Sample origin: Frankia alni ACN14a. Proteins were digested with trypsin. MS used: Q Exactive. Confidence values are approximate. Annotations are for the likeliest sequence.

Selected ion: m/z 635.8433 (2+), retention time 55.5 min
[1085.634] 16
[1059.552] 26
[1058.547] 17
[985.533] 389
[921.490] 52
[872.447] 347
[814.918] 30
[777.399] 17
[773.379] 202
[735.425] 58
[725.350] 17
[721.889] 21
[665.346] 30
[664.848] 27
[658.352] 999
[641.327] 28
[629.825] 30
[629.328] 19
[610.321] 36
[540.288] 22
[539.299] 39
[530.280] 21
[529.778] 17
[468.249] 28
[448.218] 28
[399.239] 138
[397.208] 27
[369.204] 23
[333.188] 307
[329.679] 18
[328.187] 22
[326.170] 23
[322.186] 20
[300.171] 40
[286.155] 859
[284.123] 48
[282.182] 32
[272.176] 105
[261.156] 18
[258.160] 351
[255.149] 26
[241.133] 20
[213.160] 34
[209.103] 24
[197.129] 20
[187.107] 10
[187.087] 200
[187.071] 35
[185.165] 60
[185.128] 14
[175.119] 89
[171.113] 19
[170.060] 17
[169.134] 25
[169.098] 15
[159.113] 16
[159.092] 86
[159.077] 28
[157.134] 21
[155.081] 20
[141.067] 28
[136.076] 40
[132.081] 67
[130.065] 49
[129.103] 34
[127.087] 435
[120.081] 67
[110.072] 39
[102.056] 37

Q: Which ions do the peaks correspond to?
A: 141.067 = internal GT-H2O; 159.077 = internal GT; 159.092 = W immonium; 175.119 = y1; 185.165 = internal IV-CO; 213.160 = internal IV; 258.160 = a2; 272.176 = internal WI-CO; 286.155 = b2; 300.171 = internal WI; 326.170 = internal DPL; 328.187 = internal IVD; 329.679 = y6++; 333.188 = y3; 399.239 = b3; 448.218 = y4; 641.327 = y6-NH3; 658.352 = y6; 773.379 = y7; 872.447 = y8; 985.533 = y9

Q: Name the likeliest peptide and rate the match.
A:
* VWIVDPLDGTR (confidence 0.99)

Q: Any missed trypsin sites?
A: Missed sites: 0.